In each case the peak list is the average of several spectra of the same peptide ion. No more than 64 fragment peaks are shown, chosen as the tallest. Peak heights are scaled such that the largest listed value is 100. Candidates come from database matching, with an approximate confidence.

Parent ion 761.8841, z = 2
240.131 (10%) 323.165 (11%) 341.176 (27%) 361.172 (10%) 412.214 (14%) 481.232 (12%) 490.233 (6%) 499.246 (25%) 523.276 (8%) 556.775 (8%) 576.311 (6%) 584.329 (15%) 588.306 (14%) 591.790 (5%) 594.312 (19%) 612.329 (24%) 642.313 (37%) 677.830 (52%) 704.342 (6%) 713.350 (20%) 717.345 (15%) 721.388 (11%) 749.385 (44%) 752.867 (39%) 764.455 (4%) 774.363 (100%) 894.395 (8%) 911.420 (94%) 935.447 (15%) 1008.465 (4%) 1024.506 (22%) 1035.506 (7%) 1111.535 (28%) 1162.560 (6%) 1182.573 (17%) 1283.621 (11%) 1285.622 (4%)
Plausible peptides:
* PAATASLHGEVQADR [99%]
Chemical formula: C63H103N21O23; Source protein: DIMBOA UDP-glucosyltransferase BX8 (Bx8, Q8W2B7); Location: 247-261; Species: Zea mays; Residues whose order the peaks leave open: V11-Q12, A13-R15
Annotation: {"y7": 774.363, "y8": 911.420, "y13(2+)": 677.830, "b8": 749.385, "precursor-H2O(2+)": 752.867, "y12(2+)": 642.313, "y10": 1111.535, "b4": 341.176, "b6": 499.246, "b7": 612.329, "y9": 1024.506, "y14(2+)": 713.350, "b7-H2O": 594.312, "y11": 1182.573, "y6": 717.345, "a7": 584.329, "b10": 935.447, "b5": 412.214, "y5": 588.306, "b6-H2O": 481.232, "a8": 721.388, "b4-H2O": 323.165, "y12": 1283.621, "b3": 240.131, "y8-NH3": 894.395, "b12": 1162.560, "y14-H2O(2+)": 704.342, "y11(2+)": 591.790}

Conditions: Sample origin: Zea mays. Fragmentation: CID.